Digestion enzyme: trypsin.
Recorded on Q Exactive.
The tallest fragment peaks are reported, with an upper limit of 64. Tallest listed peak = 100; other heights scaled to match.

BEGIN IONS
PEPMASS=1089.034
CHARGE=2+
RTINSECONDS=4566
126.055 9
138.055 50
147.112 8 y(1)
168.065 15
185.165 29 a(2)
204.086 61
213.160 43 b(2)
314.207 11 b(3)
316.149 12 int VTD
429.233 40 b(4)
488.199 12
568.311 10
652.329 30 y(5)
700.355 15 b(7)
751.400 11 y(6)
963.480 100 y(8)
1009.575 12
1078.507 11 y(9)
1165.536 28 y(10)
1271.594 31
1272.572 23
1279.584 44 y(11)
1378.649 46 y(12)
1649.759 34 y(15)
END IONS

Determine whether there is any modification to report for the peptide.
No, none.

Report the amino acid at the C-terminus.
Lysine (K)

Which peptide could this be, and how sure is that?
LVTDVGDVVNSDPDVNDYLK
Confidence in the match: near certain

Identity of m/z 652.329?
The ion y(5) accounts for m/z 652.329: the last 5 residues (NDYLK), charge 1+.

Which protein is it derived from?
Alpha-1,4 glucan phosphorylase (LOC101244113, A0A3Q7I2P2), residues 625 to 644.

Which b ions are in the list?
b2, b3, b4 and b7.

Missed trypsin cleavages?
The peptide contains none.